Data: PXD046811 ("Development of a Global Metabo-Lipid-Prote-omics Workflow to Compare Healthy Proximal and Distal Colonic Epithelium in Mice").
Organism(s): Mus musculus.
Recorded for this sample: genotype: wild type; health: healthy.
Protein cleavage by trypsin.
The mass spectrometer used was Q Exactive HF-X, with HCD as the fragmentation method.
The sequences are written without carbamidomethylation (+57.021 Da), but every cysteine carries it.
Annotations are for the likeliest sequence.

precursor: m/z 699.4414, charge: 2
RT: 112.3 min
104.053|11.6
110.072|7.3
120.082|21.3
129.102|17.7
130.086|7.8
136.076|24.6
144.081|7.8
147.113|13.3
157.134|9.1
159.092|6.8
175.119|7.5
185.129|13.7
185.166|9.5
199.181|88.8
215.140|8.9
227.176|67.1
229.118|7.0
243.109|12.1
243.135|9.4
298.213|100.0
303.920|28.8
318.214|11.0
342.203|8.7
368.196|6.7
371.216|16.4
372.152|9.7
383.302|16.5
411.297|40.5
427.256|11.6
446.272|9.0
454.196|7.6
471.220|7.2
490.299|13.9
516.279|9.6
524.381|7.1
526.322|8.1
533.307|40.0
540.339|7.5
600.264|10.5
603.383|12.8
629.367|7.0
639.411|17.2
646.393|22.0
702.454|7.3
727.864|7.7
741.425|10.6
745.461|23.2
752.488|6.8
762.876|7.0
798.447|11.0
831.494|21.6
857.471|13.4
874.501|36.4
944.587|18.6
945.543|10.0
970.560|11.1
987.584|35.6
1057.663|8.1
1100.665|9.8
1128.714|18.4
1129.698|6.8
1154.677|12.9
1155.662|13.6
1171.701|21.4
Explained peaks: 147.11 [y1], 318.21 [y2], 446.27 [y3], 533.31 [y4], 646.39 [y5], 745.46 [y6], 874.50 [y7], 987.58 [y8], 1100.67 [y9], 1171.70 [y10], 227.18 [b2], 298.21 [b3], 411.30 [b4], 524.38 [b5], 752.49 [b7], 129.10 [y1-18], 130.09 [y1-17], 516.28 [y4-17], 629.37 [y5-17], 857.47 [y7-17], 970.56 [y8-17], 1154.68 [y10-17], 199.18 [a2], 383.30 [a4], 157.13 [int(IA-28)], 185.13 [int(IA)], 215.14 [int(LE-28)], 229.12 [int(EV)], 243.14 [int(LE)], 342.20 [int(LEV)], 427.26 [int(ALLE)]
Best match: LIALLEVLSQK(+43.01)K [fairly confident]
Modifications: carbamylation on K11; Elemental formula: C64H116N16O18; Monoisotopic mass: 1396.8654 Da; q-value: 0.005; Protein match: Filamin-A (Flna, Q8BTM8); Organism: Mus musculus; Neutral mass: 1396.868 Da; Order not shown by the fragments: none